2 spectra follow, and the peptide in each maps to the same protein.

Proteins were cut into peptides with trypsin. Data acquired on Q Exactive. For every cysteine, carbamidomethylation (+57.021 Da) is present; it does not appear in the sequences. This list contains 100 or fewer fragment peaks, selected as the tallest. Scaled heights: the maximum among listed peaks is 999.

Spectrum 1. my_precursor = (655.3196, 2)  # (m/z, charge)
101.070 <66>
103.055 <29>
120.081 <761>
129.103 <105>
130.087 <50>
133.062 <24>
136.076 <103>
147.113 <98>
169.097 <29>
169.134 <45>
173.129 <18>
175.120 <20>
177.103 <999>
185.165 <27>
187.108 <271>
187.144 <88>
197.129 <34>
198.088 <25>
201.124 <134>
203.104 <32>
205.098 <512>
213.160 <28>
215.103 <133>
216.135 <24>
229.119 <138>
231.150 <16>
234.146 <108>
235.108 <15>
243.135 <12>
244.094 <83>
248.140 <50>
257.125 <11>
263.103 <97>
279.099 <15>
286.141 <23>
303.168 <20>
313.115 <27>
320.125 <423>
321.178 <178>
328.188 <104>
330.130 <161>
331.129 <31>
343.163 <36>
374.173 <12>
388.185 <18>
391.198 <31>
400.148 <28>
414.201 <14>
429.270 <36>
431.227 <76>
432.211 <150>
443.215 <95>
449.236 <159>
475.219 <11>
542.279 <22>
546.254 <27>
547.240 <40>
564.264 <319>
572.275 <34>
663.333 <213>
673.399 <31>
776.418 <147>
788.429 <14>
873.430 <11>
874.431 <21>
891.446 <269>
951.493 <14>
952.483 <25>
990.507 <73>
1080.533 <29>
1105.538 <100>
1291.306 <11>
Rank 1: GFDVDLVDQSSK
Confidence: 99%
Peak labels:
101.070 → imm Q
120.081 → imm F
129.103 → y1-18
130.087 → y1-17
147.113 → y1
177.103 → a2
185.165 → internal LV-28
187.108 → internal DV-28
205.098 → b2
213.160 → internal LV
215.103 → internal DV
216.135 → y2-18
229.119 → internal DL
234.146 → y2
235.108 → internal FD-28
244.094 → internal DQ
263.103 → internal FD
303.168 → y3-18
320.125 → b3
321.178 → y3
328.188 → internal VDL
330.130 → internal DVD
343.163 → internal VDQ
431.227 → y4-18
432.211 → y4-17
443.215 → internal DVDL
449.236 → y4
546.254 → y5-18
547.240 → y5-17
564.264 → y5
663.333 → y6
776.418 → y7
873.430 → y8-18
891.446 → y8
990.507 → y9
1105.538 → y10
Probable co-eluting peptide: ISPPVYDLEYDEQLRK (3+), giving b2 201.124, y5 673.399, y6 788.429, y7 951.493, y8 1080.533

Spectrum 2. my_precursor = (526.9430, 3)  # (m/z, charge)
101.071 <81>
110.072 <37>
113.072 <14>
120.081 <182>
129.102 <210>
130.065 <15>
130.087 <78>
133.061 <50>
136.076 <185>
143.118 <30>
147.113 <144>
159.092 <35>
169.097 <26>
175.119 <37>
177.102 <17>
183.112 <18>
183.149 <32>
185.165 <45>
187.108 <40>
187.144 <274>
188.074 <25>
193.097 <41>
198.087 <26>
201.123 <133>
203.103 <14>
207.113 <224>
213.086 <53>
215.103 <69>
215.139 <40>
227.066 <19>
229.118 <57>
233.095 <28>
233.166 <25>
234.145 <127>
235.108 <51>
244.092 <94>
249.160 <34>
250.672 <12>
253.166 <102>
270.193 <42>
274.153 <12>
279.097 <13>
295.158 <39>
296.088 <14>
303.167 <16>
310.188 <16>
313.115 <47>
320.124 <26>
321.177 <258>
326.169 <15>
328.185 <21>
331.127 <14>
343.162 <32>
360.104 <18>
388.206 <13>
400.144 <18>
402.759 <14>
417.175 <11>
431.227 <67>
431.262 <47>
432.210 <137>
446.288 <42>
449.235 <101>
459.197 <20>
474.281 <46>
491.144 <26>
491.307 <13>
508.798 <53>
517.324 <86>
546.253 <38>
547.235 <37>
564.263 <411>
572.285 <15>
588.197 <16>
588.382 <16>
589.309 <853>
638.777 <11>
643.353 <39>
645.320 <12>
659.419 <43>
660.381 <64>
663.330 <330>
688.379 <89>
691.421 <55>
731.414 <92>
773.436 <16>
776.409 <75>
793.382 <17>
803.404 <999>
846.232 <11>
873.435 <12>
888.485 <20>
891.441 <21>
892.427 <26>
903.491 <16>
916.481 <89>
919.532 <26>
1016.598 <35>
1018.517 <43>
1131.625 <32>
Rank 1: LRGFDVDLVDQSSK
Confidence: 99%
Peak labels:
101.071 → imm Q
120.081 → imm F
129.102 → y1-18
130.087 → y1-17
147.113 → y1
187.108 → internal DV-28
201.123 → internal DL-28
215.103 → internal DV
229.118 → internal DL
234.145 → y2
244.092 → internal DQ
253.166 → b2-17
270.193 → b2
295.158 → b5(2+)
303.167 → y3-18
310.188 → b3-17
313.115 → internal DQS-18
320.124 → internal GFD
321.177 → y3
328.185 → internal VDL
331.127 → internal DQS
343.162 → internal VDQ
431.227 → y4-18
432.210 → y4-17
446.288 → a4
449.235 → y4
474.281 → b4
546.253 → y5-18
547.235 → y5-17
564.263 → y5
572.285 → b5-17
589.309 → b5
645.320 → y6-18
660.381 → a6
663.330 → y6
688.379 → b6
776.409 → y7
803.404 → b7
873.435 → y8-18
891.441 → y8
916.481 → b8
Probable co-eluting peptide: MDEDPILYDPDIYKRPK (4+), giving b4 491.144, b5 588.197, y5 691.421, y7 919.532

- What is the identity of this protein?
  Small ribosomal subunit protein uS10 (rpsJ, A0A0B7H053, Treponema phagedenis).

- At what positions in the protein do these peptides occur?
  LRGFDVDLVDQSSK (10-23), GFDVDLVDQSSK (12-23).

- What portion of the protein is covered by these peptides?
  14% of the sequence (14 out of 102 residues).